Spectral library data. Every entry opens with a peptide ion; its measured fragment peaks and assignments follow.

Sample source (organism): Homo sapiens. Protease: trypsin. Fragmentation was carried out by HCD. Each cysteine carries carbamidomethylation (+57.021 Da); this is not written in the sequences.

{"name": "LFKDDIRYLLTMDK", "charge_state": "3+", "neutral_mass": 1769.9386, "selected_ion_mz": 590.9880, "ms2": [[129.0662,1151],[129.1024,8208,"y1-H2O"],[130.0862,2949,"y1-NH3"],[136.0757,1804,"Imm-Y"],[147.1128,4902,"y1"],[171.0768,2463],[189.0872,1666],[217.0817,1805],[226.1185,2072],[233.1648,6265,"a2"],[246.1816,1626],[261.1595,1545,"b2"],[262.1396,4036,"y2"],[276.1714,997,"int(FK)"],[345.2493,1043],[359.1562,2600,"int(KDD)"],[393.1802,2135,"y3"],[494.2303,2021,"y4"],[504.2772,1093,"b4"],[506.2249,1247,"int(FKDD)"],[538.7701,1261],[553.2902,1017,"y13^3"],[553.6284,1766,"y13^3+i"],[559.3827,1466],[576.8258,10000,"y9^2"],[583.0342,1510],[587.2578,4006],[595.3118,1333],[619.3080,3142,"b5"],[623.8210,2537],[634.3394,1454,"y10^2"],[646.8068,1190],[656.4072,1049],[666.8492,1539],[673.4256,2583],[680.8428,7173],[687.3524,1326],[691.8511,3640,"y11^2"],[716.0695,2365],[730.3597,1015],[731.8697,1040],[737.3871,1368],[746.8991,1188,"b12-NH3^2"],[747.3962,1559,"b12-NH3^2+i"],[755.9014,9336,"y12^2"],[774.4304,1193],[780.4652,1208],[788.8786,1746],[794.4147,1130],[829.4353,4678,"y13^2"],[829.9337,5259,"y13^2+i"],[845.4307,1174],[883.4644,1133,"y7"],[901.4784,1757],[902.9674,1017],[930.5352,1465],[951.0152,1638],[951.5044,1271],[1006.5364,2340],[1017.5743,1129],[1153.6450,1606],[1164.6407,1056,"b9"],[1236.5848,1166],[1364.6978,1138,"y11-H2O"]]}
Posterior probability: 0.99

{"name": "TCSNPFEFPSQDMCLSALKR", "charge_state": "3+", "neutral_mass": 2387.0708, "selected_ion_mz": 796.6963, "ms2": [[171.0754,1105],[173.1274,999],[175.1180,3777,"y1"],[185.1638,1151],[197.1273,1633],[199.0702,1392],[201.1220,820],[213.1585,1298],[215.1378,3809],[217.0807,2747],[217.1322,2810],[225.1220,978],[227.0471,1338],[234.0893,1113,"a2"],[243.1324,1777],[245.1270,2778],[249.1582,1174],[258.1069,1024],[262.0840,4590,"b2"],[277.1167,861],[277.1531,831],[288.1173,5049],[312.1534,2040],[374.1685,4609,"int(PFE)"],[390.2073,3674],[391.1896,976],[401.2008,881],[423.1847,1390],[428.1744,1508,"int(PSQD)"],[441.1949,1719],[493.2414,850],[505.2335,1552],[512.2332,2419],[521.2361,1504,"int(PFEF)"],[530.2425,1362],[574.3645,1776,"y5"],[652.3005,2954],[653.2921,1359],[687.4463,1256,"y6"],[703.3442,3152,"y12^2"],[765.3835,2681],[766.3774,1849],[776.8774,1702,"y13^2"],[777.3811,1779,"y13^2+i"],[847.4764,2076,"y7"],[876.4234,948],[893.4415,2036],[912.4009,974],[933.4377,1035],[950.4625,10000],[963.4586,1010,"y16^2"],[963.9590,2389],[978.5146,1997,"y8"],[1063.5458,4353],[1093.5403,1857,"y9"],[1134.5818,2544],[1135.5790,2878],[1221.5995,839,"y10"],[1264.6230,1076],[1308.6317,1495,"y11"],[1350.6554,2032],[1351.6521,2263],[1405.6814,7036,"y12"],[1552.7507,1522,"y13"]]}
Posterior probability: 0.99